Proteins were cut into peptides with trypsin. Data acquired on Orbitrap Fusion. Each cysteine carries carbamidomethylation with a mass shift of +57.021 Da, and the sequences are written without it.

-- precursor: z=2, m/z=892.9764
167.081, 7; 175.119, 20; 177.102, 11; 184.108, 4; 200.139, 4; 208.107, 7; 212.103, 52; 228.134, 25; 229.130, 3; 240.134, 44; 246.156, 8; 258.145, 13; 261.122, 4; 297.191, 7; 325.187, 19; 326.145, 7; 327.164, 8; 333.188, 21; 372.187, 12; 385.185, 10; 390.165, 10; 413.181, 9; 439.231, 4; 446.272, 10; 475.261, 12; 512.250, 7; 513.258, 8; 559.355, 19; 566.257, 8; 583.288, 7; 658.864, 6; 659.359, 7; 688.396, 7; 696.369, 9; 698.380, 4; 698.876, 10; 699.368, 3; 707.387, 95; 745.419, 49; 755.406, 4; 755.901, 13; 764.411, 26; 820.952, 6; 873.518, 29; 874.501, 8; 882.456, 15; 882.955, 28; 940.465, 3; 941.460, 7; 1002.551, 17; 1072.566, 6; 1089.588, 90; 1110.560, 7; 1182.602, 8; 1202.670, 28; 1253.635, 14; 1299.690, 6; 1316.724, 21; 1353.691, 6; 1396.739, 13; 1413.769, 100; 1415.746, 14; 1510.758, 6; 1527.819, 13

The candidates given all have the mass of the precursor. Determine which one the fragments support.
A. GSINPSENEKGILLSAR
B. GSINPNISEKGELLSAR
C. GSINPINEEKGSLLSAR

Option: B; peptide: GSINPNISEKGELLSAR.

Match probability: 0.99
Explained peaks: 175.12 -> y1; 184.11 -> NP-CO internal; 200.14 -> IN-CO internal; 212.10 -> NP internal; 228.13 -> IN internal; 229.13 -> y2-NH3; 240.13 -> b3-H2O; 246.16 -> y2; 258.15 -> b3; 325.19 -> INP internal; 326.15 -> NPN internal; 333.19 -> y3; 372.19 -> b4; 439.23 -> INPN internal; 446.27 -> y4; 559.36 -> y5; 566.26 -> b6-NH3; 583.29 -> b6; 658.86 -> y12++; 688.40 -> y6; 696.37 -> b7; 698.38 -> y13-H2O++; 698.88 -> y13-NH3++; 707.39 -> y13++; 745.42 -> y7; 755.41 -> y14-H2O++; 755.90 -> y14-NH3++; 764.41 -> y14++; 820.95 -> y15++; 873.52 -> y8; 1002.55 -> y9; 1072.57 -> y10-NH3; 1089.59 -> y10; 1202.67 -> y11; 1299.69 -> y12-NH3; 1316.72 -> y12; 1396.74 -> y13-NH3; 1413.77 -> y13; 1527.82 -> y14